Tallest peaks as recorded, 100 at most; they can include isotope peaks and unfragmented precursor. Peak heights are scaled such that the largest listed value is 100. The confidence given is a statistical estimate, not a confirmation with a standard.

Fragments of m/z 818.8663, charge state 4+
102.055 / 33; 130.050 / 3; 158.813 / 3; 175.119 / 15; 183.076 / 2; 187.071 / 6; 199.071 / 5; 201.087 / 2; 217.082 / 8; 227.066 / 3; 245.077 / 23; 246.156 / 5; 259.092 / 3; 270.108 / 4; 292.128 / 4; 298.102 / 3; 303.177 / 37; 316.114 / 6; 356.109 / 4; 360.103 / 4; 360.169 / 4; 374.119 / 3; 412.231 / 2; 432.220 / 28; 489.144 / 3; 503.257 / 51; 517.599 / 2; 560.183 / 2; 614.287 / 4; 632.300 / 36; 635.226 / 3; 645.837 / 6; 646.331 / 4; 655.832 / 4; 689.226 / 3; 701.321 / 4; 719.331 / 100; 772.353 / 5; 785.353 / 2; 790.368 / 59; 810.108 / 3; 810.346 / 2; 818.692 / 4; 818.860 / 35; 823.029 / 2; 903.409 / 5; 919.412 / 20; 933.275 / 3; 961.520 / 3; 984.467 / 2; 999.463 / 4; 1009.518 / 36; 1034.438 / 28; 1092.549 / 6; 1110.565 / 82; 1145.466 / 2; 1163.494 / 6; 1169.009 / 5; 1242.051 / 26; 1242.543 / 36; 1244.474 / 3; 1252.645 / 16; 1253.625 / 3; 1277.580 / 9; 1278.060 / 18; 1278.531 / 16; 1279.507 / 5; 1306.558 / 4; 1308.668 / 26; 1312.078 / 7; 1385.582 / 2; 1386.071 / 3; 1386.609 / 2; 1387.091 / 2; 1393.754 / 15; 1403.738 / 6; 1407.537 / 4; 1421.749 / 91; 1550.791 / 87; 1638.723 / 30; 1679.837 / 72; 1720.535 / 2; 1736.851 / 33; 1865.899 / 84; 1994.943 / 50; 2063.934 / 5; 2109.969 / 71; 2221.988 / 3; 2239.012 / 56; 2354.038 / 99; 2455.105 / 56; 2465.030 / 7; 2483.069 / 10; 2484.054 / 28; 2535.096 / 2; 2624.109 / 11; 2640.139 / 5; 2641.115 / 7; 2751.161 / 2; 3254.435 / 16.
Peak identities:
- 102.055: immonium E
- 175.119: y1
- 183.076: internal-EA-H2O
- 187.071: internal-GE
- 199.071: internal-SE-H2O
- 201.087: internal-EA
- 217.082: internal-SE
- 227.066: internal-ED-H2O
- 245.077: internal-ED
- 246.156: y2
- 259.092: internal-EE
- 298.102: internal-EEG-H2O
- 303.177: y3
- 316.114: internal-EEG
- 356.109: internal-EED-H2O
- 360.103: internal-DED
- 360.169: y7++
- 374.119: internal-EED
- 412.231: b8++
- 432.220: y4
- 489.144: internal-EDED
- 503.257: y5
- 517.599: b15+++
- 614.287: y6-H2O
- 632.300: y6
- 645.837: b13-H2O++
- 701.321: y7-H2O
- 719.331: y7
- 772.353: y8-H2O
- 785.353: b22+++
- 790.368: y8
- 919.412: y9
- 1009.518: b10
- 1034.438: y10
- 1092.549: b11-H2O
- 1110.565: b11
- 1145.466: y11-H2O
- 1169.009: b22-NH3++
- 1242.051: b23++
- 1242.543: b23++ isotope
- 1308.668: b13
- 1312.078: b25-H2O++
- 1393.754: a14
- 1403.738: b14-H2O
- 1421.749: b14
- 1550.791: b15
- 1679.837: b16
- 1736.851: b17
- 1865.899: b18
- 1994.943: b19
- 2109.969: b20
- 2221.988: b21-NH3
- 2239.012: b21
- 2354.038: b22
- 2483.069: b23
- 2624.109: b25-NH3
Suggested sequence: RRPGASPTGETPTIEEGEEDEDEASEAEGAR (confidence 99%)
Elemental formula: C130H206N40O59; Calculated mass: 3271.4349 Da; Share of listed intensity explained: 80%; Bond coverage: 21 of 30; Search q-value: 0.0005; Protein: Anion exchange protein 2 (SLC4A2, P04920); Position in protein: 108-138; Precursor neutral mass: 3271.436 Da; Stretches of unproven order: R1-T8, G9-E10, P12-T13

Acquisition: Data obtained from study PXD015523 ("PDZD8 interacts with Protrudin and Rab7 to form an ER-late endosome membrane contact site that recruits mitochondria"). The material is from Homo sapiens. Sample conditions: strain: HCT116; material: cells; treatment: DSP crosslinking; extract: immunoprecipitation, on-bead tryptic digest. The sample was digested using trypsin. Acquisition was done on Q Exactive Plus. Charge deconvolution was applied to those fragments whose charge was readable.